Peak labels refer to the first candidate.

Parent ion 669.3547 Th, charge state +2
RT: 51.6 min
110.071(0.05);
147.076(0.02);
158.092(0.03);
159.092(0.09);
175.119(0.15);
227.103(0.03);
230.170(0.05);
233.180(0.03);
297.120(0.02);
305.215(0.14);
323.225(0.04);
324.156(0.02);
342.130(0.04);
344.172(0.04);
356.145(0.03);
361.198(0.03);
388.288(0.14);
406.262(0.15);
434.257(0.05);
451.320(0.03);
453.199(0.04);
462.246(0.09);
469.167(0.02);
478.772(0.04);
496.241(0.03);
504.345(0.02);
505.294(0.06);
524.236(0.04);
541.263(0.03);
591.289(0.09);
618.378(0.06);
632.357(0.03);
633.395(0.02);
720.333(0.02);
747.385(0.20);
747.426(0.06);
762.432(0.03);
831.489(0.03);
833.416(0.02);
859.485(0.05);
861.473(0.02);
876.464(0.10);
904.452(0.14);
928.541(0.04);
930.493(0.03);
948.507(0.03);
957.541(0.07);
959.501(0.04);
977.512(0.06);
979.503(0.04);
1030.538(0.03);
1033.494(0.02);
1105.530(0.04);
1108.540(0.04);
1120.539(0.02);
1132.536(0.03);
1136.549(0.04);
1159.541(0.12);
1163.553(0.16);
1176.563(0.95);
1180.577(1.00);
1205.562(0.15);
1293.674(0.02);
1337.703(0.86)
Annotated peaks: 175.119 (y1 +R); 361.198 (y2 +W); 462.246 (y3 +T); 591.289 (y4 +E); 720.333 (y5 +E); 833.416 (y6 +L); 904.452 (y7 +A); 434.257 (b1 +(tmtpro)-E); 505.294 (b2 +A); 618.378 (b3 +L); 747.426 (b4 +E); 876.464 (b5 +E); 977.512 (b6 +T); 158.092 (y1-NH3); 344.172 (y2-NH3); 959.501 (b6-H2O); 406.262 (a1); 1337.703 (prec); 159.092 (imm W); 305.215 (tag ion)
Best match: (tmtpro)-EALEETWR
Posterior probability: 0.99
Monoisotopic mass: 1336.6948 Da | Error: +0.1 ppm | Explained intensity: 37% | Bond coverage: 7 of 7 | Cleavage: one end was not made by the enzyme | Residues whose order the peaks leave open: none

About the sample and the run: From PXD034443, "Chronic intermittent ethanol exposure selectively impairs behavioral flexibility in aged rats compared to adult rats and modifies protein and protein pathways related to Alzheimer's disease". The sample is from Rattus norvegicus. Sample details: material: hippocampus; time: aged (70 weeks old at start); tmt mix: ethanol gavage and water gavage rats; fraction: 13. Digestion enzyme: trypsin. Mass spectrometer: Q Exactive HF.